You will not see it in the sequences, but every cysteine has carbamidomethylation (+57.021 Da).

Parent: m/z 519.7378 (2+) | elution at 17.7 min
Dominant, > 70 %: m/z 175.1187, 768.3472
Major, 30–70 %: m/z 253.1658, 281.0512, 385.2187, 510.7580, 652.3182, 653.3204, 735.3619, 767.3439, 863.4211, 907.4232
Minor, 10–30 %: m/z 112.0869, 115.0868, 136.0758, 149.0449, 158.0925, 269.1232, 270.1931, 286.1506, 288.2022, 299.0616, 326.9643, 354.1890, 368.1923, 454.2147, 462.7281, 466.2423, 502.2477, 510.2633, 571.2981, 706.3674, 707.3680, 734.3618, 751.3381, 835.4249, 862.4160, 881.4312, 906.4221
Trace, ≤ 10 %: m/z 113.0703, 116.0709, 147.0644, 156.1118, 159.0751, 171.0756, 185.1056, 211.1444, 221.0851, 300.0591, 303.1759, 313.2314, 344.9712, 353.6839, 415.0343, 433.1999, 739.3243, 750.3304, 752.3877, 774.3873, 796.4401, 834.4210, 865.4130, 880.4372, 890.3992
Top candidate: DALNDYEAK (0.90)
Modified residues: none | Formula: C44H67N11O18 | Monoisotopic mass: 1037.4666 Da | Protein match: Laminin subunit alpha-3 (LAMA3, A0AAA9RWY8) | Residues: 2025-2033 | Organism: Bos taurus | Precursor neutral mass: 1037.461 Da
Assignments: y4 at 510.26, y6 at 739.32, y8-NH3 at 906.42, a2 at 159.08, Imm-Y at 136.08
Likely also present: IRDWYQR, charge 2, m/z 518.77; its peaks: y1 at 175.12, b2 at 270.19, y2 at 303.18, b3 at 385.22, y3 at 466.24, b4 at 571.30, y4 at 652.32, b5 at 734.36, y5 at 767.34, b6 at 862.42

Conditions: Material from Bos taurus was analysed. Conditions of this sample: strain: Holstein; material: rumen epithelium. The protease used was trypsin. Instrument: Q Exactive HF, HCD.